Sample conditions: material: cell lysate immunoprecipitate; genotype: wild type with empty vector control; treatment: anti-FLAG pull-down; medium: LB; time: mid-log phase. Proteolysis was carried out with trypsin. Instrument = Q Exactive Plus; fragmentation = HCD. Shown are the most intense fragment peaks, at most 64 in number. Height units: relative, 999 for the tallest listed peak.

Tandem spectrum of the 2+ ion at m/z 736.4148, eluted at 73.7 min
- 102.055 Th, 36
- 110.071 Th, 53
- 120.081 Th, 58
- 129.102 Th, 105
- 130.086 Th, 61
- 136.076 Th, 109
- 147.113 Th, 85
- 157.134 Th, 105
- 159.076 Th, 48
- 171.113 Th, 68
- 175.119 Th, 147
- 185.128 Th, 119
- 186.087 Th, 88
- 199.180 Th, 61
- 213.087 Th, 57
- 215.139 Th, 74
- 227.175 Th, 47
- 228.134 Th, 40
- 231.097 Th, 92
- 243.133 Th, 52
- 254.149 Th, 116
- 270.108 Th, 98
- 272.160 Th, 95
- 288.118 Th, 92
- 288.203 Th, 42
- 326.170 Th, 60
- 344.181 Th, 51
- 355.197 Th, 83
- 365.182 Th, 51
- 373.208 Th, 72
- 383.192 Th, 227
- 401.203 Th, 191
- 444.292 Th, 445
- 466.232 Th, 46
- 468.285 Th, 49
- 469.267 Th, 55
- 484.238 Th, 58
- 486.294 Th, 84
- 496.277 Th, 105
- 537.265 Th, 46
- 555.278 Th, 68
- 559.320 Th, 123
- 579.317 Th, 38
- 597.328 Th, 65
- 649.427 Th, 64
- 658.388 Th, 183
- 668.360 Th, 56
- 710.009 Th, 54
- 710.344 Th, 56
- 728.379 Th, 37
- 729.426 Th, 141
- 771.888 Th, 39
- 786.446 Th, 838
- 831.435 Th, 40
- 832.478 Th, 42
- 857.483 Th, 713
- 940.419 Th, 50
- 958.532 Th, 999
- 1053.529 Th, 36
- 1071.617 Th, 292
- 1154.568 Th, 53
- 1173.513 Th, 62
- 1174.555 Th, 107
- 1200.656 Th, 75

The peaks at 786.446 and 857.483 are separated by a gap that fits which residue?
With a residue mass of 71.037, alanine (A) matches the gap of 71.037.

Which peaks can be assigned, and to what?
immonium E	102.055
internal GT	159.076
b2	171.113
y1	175.119
internal TE-H2O	213.087
internal LT	215.139
internal GAV	228.134
internal TE	231.097
internal EL	243.133
b3-H2O	254.149
internal GTE-H2O	270.108
b3	272.160
internal GTE	288.118
y2	288.203
internal TEL-H2O	326.170
internal TEL	344.181
a4	373.208
b4-H2O	383.192
b4	401.203
y4	444.292
b5-H2O	496.277
y5	559.320
b6-H2O	597.328
y6	658.388
b7-H2O	668.360
y7	729.426
y8	786.446
y9	857.483
y10	958.532
y11	1071.617
y12	1200.656

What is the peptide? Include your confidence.
LGTELTAGAVDGVIR (prob. 90%)